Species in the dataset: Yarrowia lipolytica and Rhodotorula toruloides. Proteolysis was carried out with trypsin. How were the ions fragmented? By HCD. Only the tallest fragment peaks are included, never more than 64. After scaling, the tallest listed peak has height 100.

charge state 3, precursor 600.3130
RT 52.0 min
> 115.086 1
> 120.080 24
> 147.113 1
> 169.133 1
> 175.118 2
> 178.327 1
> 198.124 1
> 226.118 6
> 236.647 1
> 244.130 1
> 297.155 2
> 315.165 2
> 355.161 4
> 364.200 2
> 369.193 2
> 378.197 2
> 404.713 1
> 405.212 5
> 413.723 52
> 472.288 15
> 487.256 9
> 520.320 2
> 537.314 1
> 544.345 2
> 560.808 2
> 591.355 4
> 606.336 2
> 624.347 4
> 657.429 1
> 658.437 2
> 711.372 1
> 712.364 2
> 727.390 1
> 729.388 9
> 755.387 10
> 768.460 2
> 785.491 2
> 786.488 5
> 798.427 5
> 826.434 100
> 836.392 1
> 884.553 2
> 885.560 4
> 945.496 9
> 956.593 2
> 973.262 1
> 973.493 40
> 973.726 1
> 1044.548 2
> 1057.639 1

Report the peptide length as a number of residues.
Residue count: 16.

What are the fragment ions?
y1 +R	175.118
y4 +PTV	472.288
y4²⁺	236.647
y6 +QE	729.388
y9 +AFP	1044.548
b5	537.314
b6 +S	624.347
b7 +M	755.387
b7²⁺	378.197
b9 +AF	973.493
y6-H2O	711.372
y6-NH3	712.364
y7-NH3²⁺	405.212
b6-H2O	606.336
b7-H2O²⁺	369.193
b8-H2O²⁺	404.713
a7	727.390
a9	945.496
int(PQ-CO)	198.124
int(PQ)	226.118
int(PQE)	355.161
imm F	120.080

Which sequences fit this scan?
SPRPVSMAFPQEPTVR - 98%
Further peaks fit a co-eluting peptide: AATAVQLGVAAVK (2+, m/z 599.86): y1 147.113, b3 244.130, b4 315.165, y6 544.345, y7 657.429, y8 785.491, y9 884.553